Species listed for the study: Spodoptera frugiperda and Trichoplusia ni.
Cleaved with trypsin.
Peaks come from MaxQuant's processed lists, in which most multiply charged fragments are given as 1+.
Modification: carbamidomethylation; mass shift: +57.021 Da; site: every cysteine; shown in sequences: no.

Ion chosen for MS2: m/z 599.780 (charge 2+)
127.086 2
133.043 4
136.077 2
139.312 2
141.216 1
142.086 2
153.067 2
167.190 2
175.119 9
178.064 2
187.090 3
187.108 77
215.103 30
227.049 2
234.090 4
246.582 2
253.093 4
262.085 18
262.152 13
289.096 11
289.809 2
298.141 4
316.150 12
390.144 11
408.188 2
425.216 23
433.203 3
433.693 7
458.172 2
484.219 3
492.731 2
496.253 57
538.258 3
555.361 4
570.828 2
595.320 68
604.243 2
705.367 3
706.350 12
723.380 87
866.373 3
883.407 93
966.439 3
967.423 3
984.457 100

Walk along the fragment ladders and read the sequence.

The neutral mass calculated from the precursor m/z 599.780 and charge 2+ is 1197.545 Da.

y ladder (C-terminus first), start = water + proton (19.018):
y1 175.119: +156.101 = R
y2 262.152: +87.033 = S
y3 425.216: +163.064 = Y
y4 496.253: +71.037 = A
y5 595.320: +99.067 = V
y6 723.380: +128.060 = Q
y7 883.407: +160.027 = C(+57.02)
y8 984.457: +101.050 = T
Last y ion to whole peptide (MH+): 214.10 = possibly D + V (order not shown)

The b ladder begins at 1.007 (a proton) and is read from the N-terminus:
b2 215.103: +214.096 = possibly D + V (order not shown)
b3 316.150: +101.047 = T
b5 604.243: +288.093 = possibly C(+57.02) + Q (order not shown)

Together the steps give (214.096 Da)TCQVAYSR, with each open stretch written as its mass.

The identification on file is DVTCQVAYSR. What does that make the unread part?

214.096 = DV (calculated 214.095)
Peptide mass: 1197.545 Da (calculated).

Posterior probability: 0.99
Peak annotations:
* 133.043 = imm C(cam)
* 136.077 = imm Y
* 175.119 = y1+
* 187.108 = a2+
* 215.103 = b2+
* 234.090 = internal TC-CO
* 262.085 = internal TC
* 262.152 = y2+
* 289.096 = internal CQ
* 298.141 = b3-H2O+
* 316.150 = b3+
* 390.144 = internal TCQ
* 408.188 = y3-NH3+
* 425.216 = y3+
* 433.203 = y7-H2O++
* 433.693 = y7-NH3++
* 458.172 = b4-H2O+
* 484.219 = y8-NH3++
* 492.731 = y8++
* 496.253 = y4+
* 595.320 = y5+
* 604.243 = b5+
* 705.367 = y6-H2O+
* 706.350 = y6-NH3+
* 723.380 = y6+
* 866.373 = y7-NH3+
* 883.407 = y7+
* 966.439 = y8-H2O+
* 967.423 = y8-NH3+
* 984.457 = y8+